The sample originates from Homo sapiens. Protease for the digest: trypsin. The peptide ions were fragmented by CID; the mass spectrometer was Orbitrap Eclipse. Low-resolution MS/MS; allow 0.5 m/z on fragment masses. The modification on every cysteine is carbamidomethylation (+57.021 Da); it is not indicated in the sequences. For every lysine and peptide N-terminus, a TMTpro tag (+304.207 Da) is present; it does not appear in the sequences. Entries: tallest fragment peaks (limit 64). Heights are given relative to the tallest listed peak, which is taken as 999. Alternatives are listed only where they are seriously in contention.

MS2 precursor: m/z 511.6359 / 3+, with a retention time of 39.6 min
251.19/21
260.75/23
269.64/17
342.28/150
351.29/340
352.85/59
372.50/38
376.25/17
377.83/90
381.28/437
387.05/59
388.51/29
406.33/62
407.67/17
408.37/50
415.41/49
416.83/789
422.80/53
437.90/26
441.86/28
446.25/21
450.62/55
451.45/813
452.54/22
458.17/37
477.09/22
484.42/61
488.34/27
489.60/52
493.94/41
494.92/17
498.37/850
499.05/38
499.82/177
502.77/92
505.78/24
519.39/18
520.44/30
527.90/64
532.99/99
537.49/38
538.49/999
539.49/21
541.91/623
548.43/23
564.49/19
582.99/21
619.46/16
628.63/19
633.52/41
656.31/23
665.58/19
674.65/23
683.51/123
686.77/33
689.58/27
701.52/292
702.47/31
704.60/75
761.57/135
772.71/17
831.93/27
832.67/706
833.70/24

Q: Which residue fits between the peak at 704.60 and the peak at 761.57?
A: The spacing comes out at 56.97. That corresponds to glycine (G), residue mass 57.02.

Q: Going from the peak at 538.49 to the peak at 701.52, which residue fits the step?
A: Delta = 163.03; match: tyrosine (Y) (residue mass 163.06).

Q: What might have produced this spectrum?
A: TLNAGAYSK
Probability correct: 0.99
Runners-up: none found

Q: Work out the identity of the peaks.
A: y3++ 351.29 | b4++ 352.85 | y4-H2O++ 377.83 | b5++ 381.28 | y4++ 387.05 | y5++ 415.41 | b6++ 416.83 | y1 451.45 | y1 isotope 452.54 | b7++ 498.37 | y2-H2O 520.44 | b8-H2O++ 532.99 | y2 538.49 | y2 isotope 539.49 | b8++ 541.91 | b3 633.52 | y3-H2O 683.51 | y3 701.52 | y3 isotope 702.47 | b4 704.60 | b5 761.57 | b6 832.67 | b6 isotope 833.70

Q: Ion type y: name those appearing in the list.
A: y1, y2, y3, y4 and y5.

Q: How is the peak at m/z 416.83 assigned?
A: The ion at m/z 416.83 is b6++, corresponding to the first 6 residues (TLNAGA), charge 2+.